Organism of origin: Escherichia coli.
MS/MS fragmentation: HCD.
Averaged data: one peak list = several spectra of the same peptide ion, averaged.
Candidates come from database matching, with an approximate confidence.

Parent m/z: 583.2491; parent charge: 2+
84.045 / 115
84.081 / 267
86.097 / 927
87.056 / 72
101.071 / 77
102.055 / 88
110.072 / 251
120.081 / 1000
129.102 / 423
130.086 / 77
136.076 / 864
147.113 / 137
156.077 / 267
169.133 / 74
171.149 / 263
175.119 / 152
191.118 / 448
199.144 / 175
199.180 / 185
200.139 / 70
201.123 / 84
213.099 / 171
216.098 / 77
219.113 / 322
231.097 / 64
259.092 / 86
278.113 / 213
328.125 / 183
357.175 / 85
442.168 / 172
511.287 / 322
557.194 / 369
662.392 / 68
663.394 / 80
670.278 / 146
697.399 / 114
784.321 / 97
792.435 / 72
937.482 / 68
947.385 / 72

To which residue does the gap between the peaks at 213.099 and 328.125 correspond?
Taking the difference yields 115.026, in agreement with asparagine (N) with deamidation, residue mass 115.027.

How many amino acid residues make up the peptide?
A total of 10 residues.

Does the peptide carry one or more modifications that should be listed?
Yes, report deamidation on N6 and deamidation on N8.

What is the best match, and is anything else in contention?
FAYNIN(deam)NN(deam)GH [0.85]; alternatively FAYNINN(deam)N(deam)GH [0.10]

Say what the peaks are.
* 86.097 = imm. L/I
* 87.056 = imm. N
* 110.072 = imm. H
* 120.081 = imm. F
* 136.076 = imm. Y
* 156.077 = y(1)
* 191.118 = a(2)
* 213.099 = y(2)
* 219.113 = b(2)
* 278.113 = int(YN)
* 328.125 = y(3)
* 442.168 = y(4)
* 557.194 = y(5)
* 670.278 = y(6)
* 784.321 = y(7)
* 947.385 = y(8)

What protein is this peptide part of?
Maltoporin (lamB, P02943), residues 284 to 293.

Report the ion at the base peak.
The peak at m/z 120.081 is imm. F: the immonium ion of phenylalanine.

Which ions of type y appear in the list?
y1, y2, y3, y4, y5, y6, y7 and y8.